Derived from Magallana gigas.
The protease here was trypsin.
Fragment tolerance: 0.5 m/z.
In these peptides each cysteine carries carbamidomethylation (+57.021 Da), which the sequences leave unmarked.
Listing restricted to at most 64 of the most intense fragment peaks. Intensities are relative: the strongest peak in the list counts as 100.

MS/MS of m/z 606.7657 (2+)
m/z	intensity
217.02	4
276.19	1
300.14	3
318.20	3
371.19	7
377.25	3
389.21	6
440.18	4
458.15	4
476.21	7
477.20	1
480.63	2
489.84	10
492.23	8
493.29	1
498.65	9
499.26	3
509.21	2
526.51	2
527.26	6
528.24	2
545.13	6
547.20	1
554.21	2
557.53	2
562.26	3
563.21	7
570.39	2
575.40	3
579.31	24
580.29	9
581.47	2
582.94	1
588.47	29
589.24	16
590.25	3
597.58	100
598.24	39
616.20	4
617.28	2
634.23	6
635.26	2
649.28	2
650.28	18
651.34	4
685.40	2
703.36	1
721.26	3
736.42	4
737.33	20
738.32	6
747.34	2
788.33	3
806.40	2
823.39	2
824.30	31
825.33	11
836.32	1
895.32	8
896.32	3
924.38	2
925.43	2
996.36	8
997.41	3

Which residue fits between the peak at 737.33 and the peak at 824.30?
That is a gap of 86.97, so it matches serine (S) (residue mass 87.03).

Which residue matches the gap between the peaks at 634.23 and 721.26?
The gap is 87.03, which matches serine (S), residue mass 87.03.

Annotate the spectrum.
b_2	217.02
y_2	276.19
b_3-H2O	300.14
b_3	318.20
b_4-H2O	371.19
y_3	377.25
b_4	389.21
b_5-H2O	458.15
b_5	476.21
b_5 M+1	477.20
y_10-H2O²⁺	489.84
y_4	492.23
y_4 M+1	493.29
y_10²⁺	498.65
b_6-H2O	545.13
y_5-NH3	562.26
b_6	563.21
y_5	579.31
y_5 M+1	580.29
prec-H2O²⁺	597.58
b_7-H2O	616.20
b_7-H2O M+1	617.28
b_7	634.23
b_7 M+1	635.26
y_6	650.28
y_6 M+1	651.34
b_8	721.26
y_7	737.33
y_7 M+1	738.32
y_8	824.30
y_8 M+1	825.33
b_9	836.32
y_9	895.32
y_9 M+1	896.32
y_10	996.36
y_10 M+1	997.41

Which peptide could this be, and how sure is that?
TDTASSASDTTR, 90%

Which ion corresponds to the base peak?
m/z 597.58 is due to prec-H2O²⁺, that is, the whole peptide after loss of water.